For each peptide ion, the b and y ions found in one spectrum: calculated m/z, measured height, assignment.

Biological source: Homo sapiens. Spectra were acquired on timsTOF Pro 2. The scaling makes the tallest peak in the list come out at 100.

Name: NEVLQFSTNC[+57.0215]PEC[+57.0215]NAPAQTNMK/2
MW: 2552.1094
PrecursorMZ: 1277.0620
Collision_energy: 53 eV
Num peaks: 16
244.093 89 b2
343.161 78 b3
456.245 100 b4
493.244 98 y4
584.304 57 b5
731.372 38 b6
789.392 78 y7
818.404 44 b7
860.429 72 y8
919.452 60 b8
974.472 40 y9
1033.495 18 b9
1134.503 59 y10
1193.526 87 b10
1360.598 48 y12
1520.629 48 y13

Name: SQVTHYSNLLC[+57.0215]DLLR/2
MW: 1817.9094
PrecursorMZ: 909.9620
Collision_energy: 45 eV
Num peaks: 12
516.314 38 y4
553.273 100 b5
676.345 37 y5
716.336 64 b6
789.429 64 y6
803.368 33 b7
902.513 29 y7
917.411 19 b8
1016.556 31 y8
1030.495 27 b9
1103.588 27 y9
1266.651 19 y10

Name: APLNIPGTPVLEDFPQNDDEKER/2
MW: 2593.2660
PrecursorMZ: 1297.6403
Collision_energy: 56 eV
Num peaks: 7
396.224 60 b4
509.308 92 b5
561.299 76 y4
764.430 100 b8
960.551 22 b10
1277.576 38 y10
1392.603 33 y11

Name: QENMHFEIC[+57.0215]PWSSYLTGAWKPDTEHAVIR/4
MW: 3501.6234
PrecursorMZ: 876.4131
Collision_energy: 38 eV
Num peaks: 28
372.151 50 b3
413.233 41 y7^2
458.685 73 b7^2
515.227 42 b8^2
519.272 17 y9^2
583.320 31 y10^2
595.242 17 b9^2
595.367 36 y5
640.251 18 b5
643.768 75 b10^2
711.878 48 y12^2
740.389 100 y13^2
790.913 50 y14^2
825.458 69 y7
847.455 43 y15^2
916.362 23 b7
928.986 36 y16^2
972.502 47 y17^2
1012.438 58 b16^2
1016.018 46 y18^2
1029.446 11 b8
1037.537 36 y9
1109.058 22 y19^2
1157.584 42 y20^2
1165.632 48 y10
1189.476 28 b9
1479.770 10 y13
1559.641 36 b12

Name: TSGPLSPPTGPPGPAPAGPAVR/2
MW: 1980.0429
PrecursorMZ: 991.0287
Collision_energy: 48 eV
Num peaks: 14
456.245 57 b5
499.299 56 y5
543.277 37 b6
570.336 36 y6
640.330 47 b7
667.389 30 y7
835.478 66 y9
838.430 44 b9
895.452 54 b10
989.553 44 y11
1086.605 31 y12
1244.675 58 y14
1341.727 100 y15
1438.780 51 y16